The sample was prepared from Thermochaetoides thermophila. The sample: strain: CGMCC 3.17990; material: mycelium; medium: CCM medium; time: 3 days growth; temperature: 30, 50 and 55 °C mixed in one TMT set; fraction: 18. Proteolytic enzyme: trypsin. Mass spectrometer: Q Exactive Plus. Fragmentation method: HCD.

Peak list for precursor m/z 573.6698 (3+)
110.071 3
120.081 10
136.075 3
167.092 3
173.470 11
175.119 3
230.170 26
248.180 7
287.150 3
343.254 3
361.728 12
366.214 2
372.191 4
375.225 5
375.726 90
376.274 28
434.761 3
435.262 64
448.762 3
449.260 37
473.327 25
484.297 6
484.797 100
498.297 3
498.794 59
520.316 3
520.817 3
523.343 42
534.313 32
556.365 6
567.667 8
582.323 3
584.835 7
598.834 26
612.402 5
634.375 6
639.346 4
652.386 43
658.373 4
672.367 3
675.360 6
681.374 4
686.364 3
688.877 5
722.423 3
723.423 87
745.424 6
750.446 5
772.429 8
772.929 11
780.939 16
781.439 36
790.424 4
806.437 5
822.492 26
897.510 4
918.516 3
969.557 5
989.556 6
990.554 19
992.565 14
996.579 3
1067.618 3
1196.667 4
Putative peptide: [TMT6plex]-LVNH[Carbamidomethyl]FVAEFK[TMT6plex]
Confidence: probable
Mods: a TMT 6/10/11-plex tag on the N-terminus, carbamidomethylation on H4 and a TMT 6/10/11-plex tag on K10
Molecular formula: C76[13C]8H129N17[15N]2O19
Calculated monoisotopic mass: 1717.9921 Da
Explained intensity: 57%
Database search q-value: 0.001
Organism: Chaetomium thermophilum
Measured neutral mass: 1717.988 Da
Residues whose order the peaks leave open: none
Labelled peaks: 110.071 is immonium H | 120.081 is immonium F | 230.170 is tag ion | 343.254 is b1 | 375.726 is b4(2+) | 376.274 is y1 | 449.260 is b5(2+) | 498.794 is b6(2+) | 523.343 is y2 | 534.313 is b7(2+) | 556.365 is b3 | 567.667 is precursor-18(3+) | 582.323 is y7(2+) | 598.834 is b8(2+) | 634.375 is y3-18 | 639.346 is y8(2+) | 652.386 is y3 | 672.367 is b9(2+) | 688.877 is y9(2+) | 723.423 is y4 | 750.446 is b4 | 822.492 is y5 | 897.510 is b5 | 969.557 is y6 | 996.579 is b6 | 1067.618 is b7 | 1196.667 is b8